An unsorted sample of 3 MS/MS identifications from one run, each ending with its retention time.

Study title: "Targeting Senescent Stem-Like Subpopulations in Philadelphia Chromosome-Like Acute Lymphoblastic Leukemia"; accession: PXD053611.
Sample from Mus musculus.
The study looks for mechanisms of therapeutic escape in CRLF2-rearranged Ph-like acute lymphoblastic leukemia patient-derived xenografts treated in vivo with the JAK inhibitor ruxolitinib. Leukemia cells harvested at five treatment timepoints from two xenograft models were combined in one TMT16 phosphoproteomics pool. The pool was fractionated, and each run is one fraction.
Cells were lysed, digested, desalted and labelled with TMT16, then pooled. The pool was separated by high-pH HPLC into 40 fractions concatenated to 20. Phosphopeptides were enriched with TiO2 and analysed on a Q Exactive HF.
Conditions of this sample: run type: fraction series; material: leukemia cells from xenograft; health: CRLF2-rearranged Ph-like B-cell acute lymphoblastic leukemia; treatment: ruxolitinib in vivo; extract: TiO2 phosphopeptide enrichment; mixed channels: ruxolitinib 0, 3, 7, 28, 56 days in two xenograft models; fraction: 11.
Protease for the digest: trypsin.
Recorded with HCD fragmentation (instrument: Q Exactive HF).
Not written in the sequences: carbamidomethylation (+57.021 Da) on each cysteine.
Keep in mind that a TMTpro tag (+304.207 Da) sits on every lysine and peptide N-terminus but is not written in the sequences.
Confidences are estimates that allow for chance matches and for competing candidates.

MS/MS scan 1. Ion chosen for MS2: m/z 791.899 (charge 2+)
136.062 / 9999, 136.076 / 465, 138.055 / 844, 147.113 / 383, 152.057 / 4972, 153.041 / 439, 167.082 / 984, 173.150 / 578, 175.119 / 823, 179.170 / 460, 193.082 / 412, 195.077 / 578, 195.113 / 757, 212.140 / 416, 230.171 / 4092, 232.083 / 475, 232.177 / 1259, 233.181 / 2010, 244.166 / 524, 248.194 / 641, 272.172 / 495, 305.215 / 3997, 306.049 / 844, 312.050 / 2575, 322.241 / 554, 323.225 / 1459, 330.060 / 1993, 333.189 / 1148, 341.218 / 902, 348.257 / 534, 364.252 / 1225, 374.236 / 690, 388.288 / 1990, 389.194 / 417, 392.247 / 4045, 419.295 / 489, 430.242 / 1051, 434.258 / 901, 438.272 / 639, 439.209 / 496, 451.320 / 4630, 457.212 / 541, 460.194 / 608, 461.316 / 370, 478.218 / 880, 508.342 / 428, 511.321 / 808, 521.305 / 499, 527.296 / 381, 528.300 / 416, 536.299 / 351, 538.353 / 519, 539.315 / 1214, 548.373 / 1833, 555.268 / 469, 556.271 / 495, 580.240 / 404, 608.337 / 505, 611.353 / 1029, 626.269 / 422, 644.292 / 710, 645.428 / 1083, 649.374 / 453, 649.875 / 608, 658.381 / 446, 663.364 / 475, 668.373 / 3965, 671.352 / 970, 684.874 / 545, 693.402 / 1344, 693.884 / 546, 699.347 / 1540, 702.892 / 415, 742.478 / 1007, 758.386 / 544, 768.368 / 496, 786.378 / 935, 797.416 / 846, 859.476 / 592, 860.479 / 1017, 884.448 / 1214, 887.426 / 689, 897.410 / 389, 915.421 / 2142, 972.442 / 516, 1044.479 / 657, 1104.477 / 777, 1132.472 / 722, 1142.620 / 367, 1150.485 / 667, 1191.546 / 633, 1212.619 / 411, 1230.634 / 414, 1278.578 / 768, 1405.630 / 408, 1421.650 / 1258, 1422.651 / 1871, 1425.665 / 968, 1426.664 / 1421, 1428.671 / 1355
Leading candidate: SFCSEGCK
P(correct): 99%
Competing matches: none close
Fragment annotation: 451.320 -> y1+ | 611.353 -> y2+ | 668.373 -> y3+ | 797.416 -> y4+ | 884.448 -> y5+ | 1044.479 -> y6+ | 1191.546 -> y7+ | 392.247 -> b1+ | 539.315 -> b2+ | 699.347 -> b3+ | 786.378 -> b4+ | 915.421 -> b5+ | 972.442 -> b6+ | 1132.472 -> b7+ | 521.305 -> b2-H2O+ | 768.368 -> b4-H2O+ | 897.410 -> b5-H2O+ | 364.252 -> a1+ | 511.321 -> a2+ | 671.352 -> a3+ | 758.386 -> a4+ | 887.426 -> a5+ | 1104.477 -> a7+ | 305.215 -> cleaved tag
Eluted at 31.6 min

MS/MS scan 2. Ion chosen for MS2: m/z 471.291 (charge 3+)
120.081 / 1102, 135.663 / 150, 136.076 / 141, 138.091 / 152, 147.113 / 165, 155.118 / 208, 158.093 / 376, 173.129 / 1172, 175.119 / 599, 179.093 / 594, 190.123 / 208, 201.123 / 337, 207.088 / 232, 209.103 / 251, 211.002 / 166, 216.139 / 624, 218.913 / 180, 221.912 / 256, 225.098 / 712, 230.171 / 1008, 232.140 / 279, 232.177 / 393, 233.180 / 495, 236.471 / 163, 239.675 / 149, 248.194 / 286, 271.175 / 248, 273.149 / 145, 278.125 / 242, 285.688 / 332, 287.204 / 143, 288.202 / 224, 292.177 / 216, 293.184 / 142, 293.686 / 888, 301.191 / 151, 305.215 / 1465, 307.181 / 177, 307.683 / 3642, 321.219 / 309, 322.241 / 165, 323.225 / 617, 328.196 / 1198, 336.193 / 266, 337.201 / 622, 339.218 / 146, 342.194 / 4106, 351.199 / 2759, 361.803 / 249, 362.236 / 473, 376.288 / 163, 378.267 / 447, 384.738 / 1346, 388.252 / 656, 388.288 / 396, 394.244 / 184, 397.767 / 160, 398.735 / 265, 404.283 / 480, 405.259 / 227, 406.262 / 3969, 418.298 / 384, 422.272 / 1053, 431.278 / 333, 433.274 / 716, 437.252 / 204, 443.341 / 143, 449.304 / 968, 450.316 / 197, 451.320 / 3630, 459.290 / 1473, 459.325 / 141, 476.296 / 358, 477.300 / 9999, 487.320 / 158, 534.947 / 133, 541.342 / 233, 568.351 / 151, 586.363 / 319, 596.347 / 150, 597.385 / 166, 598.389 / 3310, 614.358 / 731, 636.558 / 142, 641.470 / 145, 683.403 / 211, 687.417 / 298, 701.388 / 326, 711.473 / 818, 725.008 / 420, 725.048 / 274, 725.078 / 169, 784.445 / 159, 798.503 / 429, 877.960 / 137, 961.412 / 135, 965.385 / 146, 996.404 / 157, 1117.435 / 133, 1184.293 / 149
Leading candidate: TAHSLFK
P(correct): 99%
Competing matches: none close
Fragment annotation: 451.320 -> y1+ | 598.389 -> y2+ | 711.473 -> y3+ | 798.503 -> y4+ | 406.262 -> b1+ | 477.300 -> b2+ | 614.358 -> b3+ | 307.683 -> b3++ | 701.388 -> b4+ | 351.199 -> b4++ | 459.290 -> b2-H2O+ | 596.347 -> b3-H2O+ | 342.194 -> b4-H2O++ | 398.735 -> b5-H2O++ | 378.267 -> a1+ | 449.304 -> a2+ | 586.363 -> a3+ | 173.129 -> internal-SL-CO | 201.123 -> internal-SL | 207.088 -> internal-HS-H2O | 209.103 -> internal-AH | 225.098 -> internal-HS | 120.081 -> immonium F | 305.215 -> cleaved tag
Eluted at 49.0 min

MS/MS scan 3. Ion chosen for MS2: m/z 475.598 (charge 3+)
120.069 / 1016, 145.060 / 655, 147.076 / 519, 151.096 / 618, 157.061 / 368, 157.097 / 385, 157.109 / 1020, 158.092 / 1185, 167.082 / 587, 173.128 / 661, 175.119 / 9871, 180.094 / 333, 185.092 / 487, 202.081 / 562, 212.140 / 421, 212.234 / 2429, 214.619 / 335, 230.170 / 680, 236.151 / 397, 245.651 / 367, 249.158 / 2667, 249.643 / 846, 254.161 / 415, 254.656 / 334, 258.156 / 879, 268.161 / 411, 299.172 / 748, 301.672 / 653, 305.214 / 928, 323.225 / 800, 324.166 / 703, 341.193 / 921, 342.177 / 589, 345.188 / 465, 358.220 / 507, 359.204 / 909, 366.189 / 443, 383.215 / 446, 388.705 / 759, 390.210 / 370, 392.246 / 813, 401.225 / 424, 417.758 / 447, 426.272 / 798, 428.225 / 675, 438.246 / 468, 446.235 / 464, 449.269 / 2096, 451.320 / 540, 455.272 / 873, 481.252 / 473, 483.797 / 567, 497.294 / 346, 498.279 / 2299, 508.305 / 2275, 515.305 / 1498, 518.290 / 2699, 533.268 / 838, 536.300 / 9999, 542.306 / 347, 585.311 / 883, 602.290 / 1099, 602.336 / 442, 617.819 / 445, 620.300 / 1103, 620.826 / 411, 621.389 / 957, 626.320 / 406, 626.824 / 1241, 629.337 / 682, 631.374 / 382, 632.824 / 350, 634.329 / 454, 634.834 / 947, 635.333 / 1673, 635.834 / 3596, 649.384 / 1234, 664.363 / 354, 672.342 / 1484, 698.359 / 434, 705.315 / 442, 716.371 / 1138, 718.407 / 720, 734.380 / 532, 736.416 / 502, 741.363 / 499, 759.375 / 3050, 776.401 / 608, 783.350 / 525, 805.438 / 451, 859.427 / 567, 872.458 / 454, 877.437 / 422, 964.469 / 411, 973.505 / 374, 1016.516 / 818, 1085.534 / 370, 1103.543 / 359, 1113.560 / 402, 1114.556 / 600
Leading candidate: SGSISSSPSRR
P(correct): 99%
Competing matches: none close
Fragment annotation: 175.119 -> y1+ | 515.305 -> y4+ | 258.156 -> y4++ | 602.336 -> y5+ | 301.672 -> y5++ | 345.188 -> y6++ | 776.401 -> y7+ | 388.705 -> y7++ | 392.246 -> b1+ | 449.269 -> b2+ | 536.300 -> b3+ | 649.384 -> b4+ | 736.416 -> b5+ | 157.109 -> y1-H2O+ | 158.092 -> y1-NH3+ | 401.225 -> y3-NH3+ | 497.294 -> y4-H2O+ | 498.279 -> y4-NH3+ | 249.643 -> y4-NH3++ | 585.311 -> y5-NH3+ | 672.342 -> y6-NH3+ | 759.375 -> y7-NH3+ | 872.458 -> y8-NH3+ | 1016.516 -> y10-NH3+ | 518.290 -> b3-H2O+ | 631.374 -> b4-H2O+ | 718.407 -> b5-H2O+ | 805.438 -> b6-H2O+ | 508.305 -> a3+ | 621.389 -> a4+ | 145.060 -> internal-GS | 157.097 -> internal-SP-CO | 167.082 -> internal-SP-H2O | 185.092 -> internal-SP | 341.193 -> internal-PSR | 428.225 -> internal-SPSR | 305.214 -> cleaved tag
Eluted at 14.9 min